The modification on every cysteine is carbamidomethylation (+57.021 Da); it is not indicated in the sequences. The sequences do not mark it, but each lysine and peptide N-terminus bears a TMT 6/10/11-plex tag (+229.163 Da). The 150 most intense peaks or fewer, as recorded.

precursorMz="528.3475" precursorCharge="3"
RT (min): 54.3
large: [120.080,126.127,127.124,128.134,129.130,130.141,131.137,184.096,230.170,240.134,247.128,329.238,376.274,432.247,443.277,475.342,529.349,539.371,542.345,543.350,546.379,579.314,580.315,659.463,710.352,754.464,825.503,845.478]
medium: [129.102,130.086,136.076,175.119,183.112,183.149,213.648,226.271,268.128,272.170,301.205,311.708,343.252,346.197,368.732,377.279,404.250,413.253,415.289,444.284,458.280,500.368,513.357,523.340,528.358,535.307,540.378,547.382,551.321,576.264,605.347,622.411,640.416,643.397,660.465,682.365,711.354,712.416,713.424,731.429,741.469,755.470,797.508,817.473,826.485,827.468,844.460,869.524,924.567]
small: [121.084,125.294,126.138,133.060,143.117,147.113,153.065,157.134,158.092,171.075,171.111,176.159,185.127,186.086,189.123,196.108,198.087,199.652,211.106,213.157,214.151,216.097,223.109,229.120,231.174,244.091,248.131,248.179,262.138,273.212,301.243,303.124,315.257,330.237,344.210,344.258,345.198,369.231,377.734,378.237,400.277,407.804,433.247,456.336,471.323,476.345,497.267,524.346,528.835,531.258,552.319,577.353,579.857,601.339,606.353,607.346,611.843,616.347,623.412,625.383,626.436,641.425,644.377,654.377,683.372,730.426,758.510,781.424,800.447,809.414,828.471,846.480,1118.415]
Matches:
* VPLTNAVLAVK [0.99]
Intensity explained: 39%
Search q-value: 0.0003
Order taken from the database: P2-L3
Peak labels: 376.274 y1; 475.342 y2; 546.379 y3; 659.463 y4; 415.289 y6^2+; 329.238 b1; 539.371 b3; 640.416 b4; 754.464 b5; 825.503 b6; 924.567 b7; 622.411 b4-H2O; 301.243 a1; 797.508 a6; 497.267 int(PLTNA); 230.170 tag ion; 126.127 tag reporter; 127.124 tag reporter; 128.134 tag reporter; 129.130 tag reporter; 130.141 tag reporter; 131.137 tag reporter; 231.174 tag ion isotope; 377.279 y1 isotope; 476.345 y2 isotope; 540.378 b3 isotope; 547.382 y3 isotope; 623.412 b4-H2O isotope; 641.425 b4 isotope; 660.465 y4 isotope; 755.470 b5 isotope

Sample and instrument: Source organism: Homo sapiens. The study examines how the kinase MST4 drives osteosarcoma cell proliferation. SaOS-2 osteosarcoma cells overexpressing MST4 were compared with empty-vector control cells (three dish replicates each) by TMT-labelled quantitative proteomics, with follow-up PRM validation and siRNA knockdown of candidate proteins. Experimental condition: strain: SaOS-2; material: osteosarcoma cells; tmt mix: MST4 overexpression and empty vector control, three replicates each. Proteins were digested with trypsin. Acquired on Orbitrap Fusion with HCD.